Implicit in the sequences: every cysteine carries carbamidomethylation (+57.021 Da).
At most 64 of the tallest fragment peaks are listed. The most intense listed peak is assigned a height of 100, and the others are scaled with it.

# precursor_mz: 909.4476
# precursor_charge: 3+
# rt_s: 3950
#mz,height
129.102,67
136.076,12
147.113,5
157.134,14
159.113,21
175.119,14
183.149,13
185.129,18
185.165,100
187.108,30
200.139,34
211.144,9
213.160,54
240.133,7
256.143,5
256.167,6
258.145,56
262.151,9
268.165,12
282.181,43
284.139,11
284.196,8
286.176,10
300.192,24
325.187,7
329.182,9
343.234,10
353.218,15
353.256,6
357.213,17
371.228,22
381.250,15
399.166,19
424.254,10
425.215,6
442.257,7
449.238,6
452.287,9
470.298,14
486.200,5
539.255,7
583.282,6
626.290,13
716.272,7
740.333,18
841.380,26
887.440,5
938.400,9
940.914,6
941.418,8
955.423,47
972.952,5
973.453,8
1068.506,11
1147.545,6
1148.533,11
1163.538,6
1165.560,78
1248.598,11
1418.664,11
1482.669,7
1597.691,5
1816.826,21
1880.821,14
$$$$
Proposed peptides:
1. IVSVAIAKPWDSM[Oxidation]M[Oxidation]PLNTNSNYSR	98%
PTMs: oxidation on M13 and oxidation on M14
Formula: C118H188N32O38S2
Precursor mass error: +0.2 ppm
Intensity explained: 82%
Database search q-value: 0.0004
Order not shown by the fragments: I1-V2, V4-A5, I6-M14
Explained peaks:
mz,ion
175.119,y(1)
262.151,y(2)
425.215,y(3)
539.255,y(4)
626.290,y(5)
740.333,y(6)
841.380,y(7)
955.423,y(8)
1068.506,y(9)
1165.560,y(10)
583.282,y(10)^2+
213.160,b(2)
300.192,b(3)
470.298,b(5)
938.400,y(8)-NH3
1147.545,y(10)-H2O
1148.533,y(10)-NH3
1248.598,y(11)-CH4SO
1482.669,y(13)-CH4SO
1597.691,y(14)-CH4SO
1880.821,y(16)-CH4SO
282.181,b(3)-H2O
381.250,b(4)-H2O
452.287,b(5)-H2O
185.165,a(2)
157.134,int(AI-CO)
159.113,int(VS-CO)
183.149,int(PL-CO)
185.129,int(AI)
187.108,int(VS)
200.139,int(AK)
211.144,int(PL)
240.133,int(SVA-H2O)
256.143,int(PW-CO)
256.167,int(AIA)
258.145,int(SVA)
268.165,int(VSV-H2O)
284.139,int(PW)
284.196,int(VAI)
286.176,int(VSV)
325.187,int(PLN)
329.182,int(LNT)
357.213,int(VSVA)
371.228,int(SVAI)
399.166,int(PWD)
486.200,int(PWDS)
136.076,Y immonium

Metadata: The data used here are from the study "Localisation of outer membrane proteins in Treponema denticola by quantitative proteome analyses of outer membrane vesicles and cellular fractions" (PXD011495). The sample analysed here came from Treponema denticola ATCC 35405. Digestion protease: trypsin. Data acquired on Q Exactive.